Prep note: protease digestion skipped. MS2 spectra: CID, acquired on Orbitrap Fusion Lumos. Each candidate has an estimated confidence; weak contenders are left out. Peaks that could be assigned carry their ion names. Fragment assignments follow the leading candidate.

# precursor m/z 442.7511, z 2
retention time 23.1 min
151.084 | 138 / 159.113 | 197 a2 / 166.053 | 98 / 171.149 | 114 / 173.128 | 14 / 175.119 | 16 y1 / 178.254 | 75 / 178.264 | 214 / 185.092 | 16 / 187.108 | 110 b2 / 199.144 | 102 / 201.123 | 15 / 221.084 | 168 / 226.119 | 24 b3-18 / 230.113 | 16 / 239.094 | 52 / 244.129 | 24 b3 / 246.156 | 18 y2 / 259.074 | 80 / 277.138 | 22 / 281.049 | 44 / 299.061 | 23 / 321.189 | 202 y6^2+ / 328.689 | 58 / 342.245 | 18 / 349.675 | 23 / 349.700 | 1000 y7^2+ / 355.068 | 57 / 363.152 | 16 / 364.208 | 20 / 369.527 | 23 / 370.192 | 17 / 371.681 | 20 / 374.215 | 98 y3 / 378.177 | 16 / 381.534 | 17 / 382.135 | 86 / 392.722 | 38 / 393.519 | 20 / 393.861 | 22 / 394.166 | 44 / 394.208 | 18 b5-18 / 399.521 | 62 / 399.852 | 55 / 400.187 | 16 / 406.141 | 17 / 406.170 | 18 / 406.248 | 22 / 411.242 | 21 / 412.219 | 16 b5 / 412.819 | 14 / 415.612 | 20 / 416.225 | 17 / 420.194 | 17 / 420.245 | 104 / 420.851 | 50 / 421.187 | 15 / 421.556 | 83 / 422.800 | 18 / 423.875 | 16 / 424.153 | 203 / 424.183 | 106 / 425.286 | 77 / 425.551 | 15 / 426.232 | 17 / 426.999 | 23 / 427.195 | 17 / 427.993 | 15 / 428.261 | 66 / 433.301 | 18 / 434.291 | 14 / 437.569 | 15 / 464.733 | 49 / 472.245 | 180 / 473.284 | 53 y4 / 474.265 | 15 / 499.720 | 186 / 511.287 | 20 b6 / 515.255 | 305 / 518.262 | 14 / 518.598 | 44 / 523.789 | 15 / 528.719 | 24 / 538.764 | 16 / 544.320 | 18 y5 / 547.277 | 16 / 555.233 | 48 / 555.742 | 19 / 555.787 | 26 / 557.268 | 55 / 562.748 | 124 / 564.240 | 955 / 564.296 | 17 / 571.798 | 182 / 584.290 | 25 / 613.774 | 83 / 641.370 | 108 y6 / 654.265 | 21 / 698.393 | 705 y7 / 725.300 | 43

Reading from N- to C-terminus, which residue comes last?
Arginine, i.e. R.

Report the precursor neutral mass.
883.488 Da, obtained as 2 × (m/z − 1.00728).

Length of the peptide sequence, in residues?
9 residues long.

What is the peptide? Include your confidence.
1) SVGPAVQAR (prob. 0.99)